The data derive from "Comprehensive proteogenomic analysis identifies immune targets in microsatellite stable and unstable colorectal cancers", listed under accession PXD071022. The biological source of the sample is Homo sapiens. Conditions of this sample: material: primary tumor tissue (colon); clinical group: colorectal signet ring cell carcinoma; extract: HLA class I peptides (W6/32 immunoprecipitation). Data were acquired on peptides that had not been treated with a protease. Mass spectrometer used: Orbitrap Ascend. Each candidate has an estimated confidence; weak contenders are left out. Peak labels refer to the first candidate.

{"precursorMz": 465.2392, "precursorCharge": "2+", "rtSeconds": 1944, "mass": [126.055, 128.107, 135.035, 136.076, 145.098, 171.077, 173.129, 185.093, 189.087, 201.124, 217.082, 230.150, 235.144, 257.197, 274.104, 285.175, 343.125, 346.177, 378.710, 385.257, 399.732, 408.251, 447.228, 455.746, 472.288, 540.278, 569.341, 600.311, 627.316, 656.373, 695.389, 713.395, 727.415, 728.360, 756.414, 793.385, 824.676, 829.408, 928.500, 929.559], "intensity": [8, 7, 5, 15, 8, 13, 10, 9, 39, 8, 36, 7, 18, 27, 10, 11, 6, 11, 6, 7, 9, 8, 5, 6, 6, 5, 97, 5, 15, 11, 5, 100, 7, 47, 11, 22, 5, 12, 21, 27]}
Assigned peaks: 385.257 -> y3 | 472.288 -> y4 | 569.341 -> y5 | 285.175 -> y5 2+ | 656.373 -> y6 | 713.395 -> y7 | 217.082 -> b2 | 274.104 -> b3 | 695.389 -> y7-H2O | 343.125 -> b4-H2O | 189.087 -> a2 | 185.093 -> SP internal
ID: SEGSPSPRI (0.99)
Chemical formula: C38H64N12O15
Calculated mass: 928.4614 Da
Backbone bonds with an ion: 5 of 8
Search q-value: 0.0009
Source protein: Arylsulfatase B (ARSB, P15848)
Residues: 381-389
Precursor neutral mass: 928.464 Da